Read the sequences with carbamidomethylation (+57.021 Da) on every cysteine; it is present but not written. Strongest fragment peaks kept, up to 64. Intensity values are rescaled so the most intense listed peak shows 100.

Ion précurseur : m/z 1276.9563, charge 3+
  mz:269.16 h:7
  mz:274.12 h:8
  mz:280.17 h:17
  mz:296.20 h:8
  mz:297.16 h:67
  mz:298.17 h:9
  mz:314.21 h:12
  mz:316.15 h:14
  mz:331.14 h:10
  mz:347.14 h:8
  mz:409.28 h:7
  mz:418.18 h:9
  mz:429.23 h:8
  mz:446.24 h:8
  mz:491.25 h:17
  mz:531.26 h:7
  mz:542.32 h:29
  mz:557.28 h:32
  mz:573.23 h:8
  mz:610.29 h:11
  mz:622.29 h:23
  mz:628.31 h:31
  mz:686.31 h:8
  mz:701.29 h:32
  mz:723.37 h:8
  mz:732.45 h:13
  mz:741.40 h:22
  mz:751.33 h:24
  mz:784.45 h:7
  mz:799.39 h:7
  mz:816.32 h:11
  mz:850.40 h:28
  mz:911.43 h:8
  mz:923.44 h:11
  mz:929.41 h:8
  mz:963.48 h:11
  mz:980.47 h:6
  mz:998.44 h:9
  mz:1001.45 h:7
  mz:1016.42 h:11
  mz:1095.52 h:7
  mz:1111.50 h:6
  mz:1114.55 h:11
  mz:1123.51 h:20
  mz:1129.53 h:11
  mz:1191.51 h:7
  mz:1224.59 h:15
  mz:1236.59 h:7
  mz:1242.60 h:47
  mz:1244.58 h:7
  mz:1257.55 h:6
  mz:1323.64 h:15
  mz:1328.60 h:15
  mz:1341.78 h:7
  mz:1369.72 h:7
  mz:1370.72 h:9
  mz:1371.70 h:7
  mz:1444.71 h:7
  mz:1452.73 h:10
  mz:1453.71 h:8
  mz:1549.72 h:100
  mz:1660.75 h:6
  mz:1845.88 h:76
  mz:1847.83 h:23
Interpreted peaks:
491.25	y5
622.29	y6 +M
751.33	y7 +E
850.40	y8 +V
963.48	y9 +I
1123.51	y10 +C
1236.59	y11 +L
1323.64	y12 +S
1549.72	y14 +PE
1845.88	y17 +PAQ
923.44	y17++
314.21	b3 +IIS
542.32	b5 +LD
1114.55	b10
1242.60	b11 +Q
1452.73	b13 +PL
610.29	y11-NH3++
1660.75	y15-NH3
296.20	b3-H2O
409.28	b4-H2O
1224.59	b11-H2O
274.12	internal CL
297.16	internal PAQ
316.15	internal SLD
331.14	internal MQA
347.14	internal SMQ
418.18	internal SMQA
557.28	internal PLSMQ
573.23	internal PSDCL
628.31	internal PLSMQA
701.29	internal PSDCLQ
Peptide call: IISLDPSDCLQPLSMQALPAQPESLCIVEMGGTEK with an M+1 precursor
Probability: 55%
Alternative assignments: IISLDPSDCLQPLSMQ[Deamidated]ALPAQPESLCIVEMGGTEK, 35%
Deamidation and a 13C precursor both add about 1 Da.
Precursor neutral mass: 3827.847 Da (M+1 peak)

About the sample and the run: The sample was obtained from Homo sapiens. Sample details: material: cell line; strain: JHOS4. The peptides result from digestion with trypsin. Fragmentation technique: HCD.